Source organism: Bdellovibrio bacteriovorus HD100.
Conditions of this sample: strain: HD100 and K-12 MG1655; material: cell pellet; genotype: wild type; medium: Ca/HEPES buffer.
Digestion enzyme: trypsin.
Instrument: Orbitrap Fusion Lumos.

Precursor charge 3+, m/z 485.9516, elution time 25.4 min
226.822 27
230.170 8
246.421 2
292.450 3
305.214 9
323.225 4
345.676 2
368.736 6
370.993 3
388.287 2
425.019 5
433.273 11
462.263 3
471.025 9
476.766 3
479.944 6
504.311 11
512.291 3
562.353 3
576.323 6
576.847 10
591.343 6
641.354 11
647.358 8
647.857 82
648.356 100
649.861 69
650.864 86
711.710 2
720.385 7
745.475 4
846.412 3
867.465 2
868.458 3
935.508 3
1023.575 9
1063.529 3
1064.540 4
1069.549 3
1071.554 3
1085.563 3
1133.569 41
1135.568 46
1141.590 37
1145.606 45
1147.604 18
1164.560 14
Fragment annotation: b2 504.311, b1 433.273, b5++ 576.847, y6 1023.575, tag ion 305.214, b4 720.385, b3 591.343, y3++ 368.736, p-H2O+++ 479.944, y6++ 512.291, y5-NH3 935.508
Proposed peptides:
#1 [TMTpro]-QASEK[TMTpro]ER 90%
PTMs: a TMTpro tag on the N-terminus and a TMTpro tag on K5; Error: -0.6 ppm; Explained intensity: 11%; Cleavages seen: 5 of 6; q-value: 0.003; Source protein: FecR protein domain-containing protein (Bd1740, Q6MM97); Residues: 215-221; Taxon: Bdellovibrio bacteriovorus; Measured neutral mass: 1454.833 Da